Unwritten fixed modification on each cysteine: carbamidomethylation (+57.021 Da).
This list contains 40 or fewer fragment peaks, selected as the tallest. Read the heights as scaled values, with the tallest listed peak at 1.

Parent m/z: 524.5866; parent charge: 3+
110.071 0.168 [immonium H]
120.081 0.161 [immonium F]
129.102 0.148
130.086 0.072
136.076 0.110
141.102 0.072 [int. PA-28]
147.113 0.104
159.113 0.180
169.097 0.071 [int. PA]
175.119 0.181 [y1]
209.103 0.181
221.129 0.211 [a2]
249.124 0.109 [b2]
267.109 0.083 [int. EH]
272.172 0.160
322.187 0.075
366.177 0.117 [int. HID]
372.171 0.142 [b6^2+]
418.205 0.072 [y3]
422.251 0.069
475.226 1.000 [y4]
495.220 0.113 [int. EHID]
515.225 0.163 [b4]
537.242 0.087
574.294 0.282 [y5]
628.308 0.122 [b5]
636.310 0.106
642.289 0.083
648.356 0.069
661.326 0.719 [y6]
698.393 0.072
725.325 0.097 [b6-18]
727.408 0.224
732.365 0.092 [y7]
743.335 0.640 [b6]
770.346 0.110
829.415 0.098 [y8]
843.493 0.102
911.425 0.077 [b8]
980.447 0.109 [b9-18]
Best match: TFEHIDPASVGNER, 0.99
Theoretical neutral mass: 1570.7376 Da | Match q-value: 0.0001 | Species: Dehalobacter restrictus | Precursor neutral mass: 1570.738 Da | Order not fixed by the main ion series: T1-F2, E3-H4, N12-E13

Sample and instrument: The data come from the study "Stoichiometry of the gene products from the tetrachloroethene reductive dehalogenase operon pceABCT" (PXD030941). The sample derives from Dehalobacter restrictus. Proteins were digested with trypsin. MS/MS on Orbitrap Exploris 480, fragmentation by HCD.